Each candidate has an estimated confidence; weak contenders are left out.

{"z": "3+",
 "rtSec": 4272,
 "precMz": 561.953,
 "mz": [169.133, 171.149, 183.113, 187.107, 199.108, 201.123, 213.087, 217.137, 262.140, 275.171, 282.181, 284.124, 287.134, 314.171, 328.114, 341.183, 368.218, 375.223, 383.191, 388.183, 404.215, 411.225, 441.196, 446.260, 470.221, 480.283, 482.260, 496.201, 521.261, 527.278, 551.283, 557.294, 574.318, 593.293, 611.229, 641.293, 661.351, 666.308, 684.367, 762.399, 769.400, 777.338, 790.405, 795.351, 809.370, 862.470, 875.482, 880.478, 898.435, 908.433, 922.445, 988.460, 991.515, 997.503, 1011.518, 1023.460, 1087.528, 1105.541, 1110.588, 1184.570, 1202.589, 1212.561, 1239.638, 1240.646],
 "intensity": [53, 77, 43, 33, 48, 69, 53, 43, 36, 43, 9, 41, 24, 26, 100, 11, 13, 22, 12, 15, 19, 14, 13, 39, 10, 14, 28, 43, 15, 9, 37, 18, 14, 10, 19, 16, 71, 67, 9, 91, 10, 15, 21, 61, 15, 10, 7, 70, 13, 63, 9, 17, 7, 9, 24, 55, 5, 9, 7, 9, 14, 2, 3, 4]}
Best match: VVDPAPDDLTSQALDK
Assignment confidence: 99%
Not ruled out: -
Chemical formula: C72H118N18O28; Theoretical neutral mass: 1682.8363 Da; Order taken from the database: V1-D3, D15-K16
Fragment ions:
ion	m/z
a2	171.149
y2	262.140
DPA internal	284.124
SQA internal	287.134
b3	314.171
PDD internal	328.114
y3	375.223
VDPA internal	383.191
TSQA internal	388.183
b4	411.225
PDDL internal	441.196
y4	446.260
b5	482.260
PAPDD internal	496.201
y5-NH3	557.294
y5	574.318
y6	661.351
y7	762.399
b8	809.370
y8	875.482
b9	922.445
y10-H2O	1087.528
y10	1105.541
y11-H2O	1184.570
y11	1202.589
Apparently also in the isolation window: VDLEDFEGAK, 2+, precursor 561.77. Ions: y3 275.171, y4 404.215, y5 551.283, y6 666.308, y7 795.351, y8 908.433, y9 1023.460

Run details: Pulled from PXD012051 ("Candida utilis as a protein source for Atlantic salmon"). Organism: Salmo salar. Sample details: material: blood plasma. Digestion was done with trypsin. These spectra were measured on Q Exactive.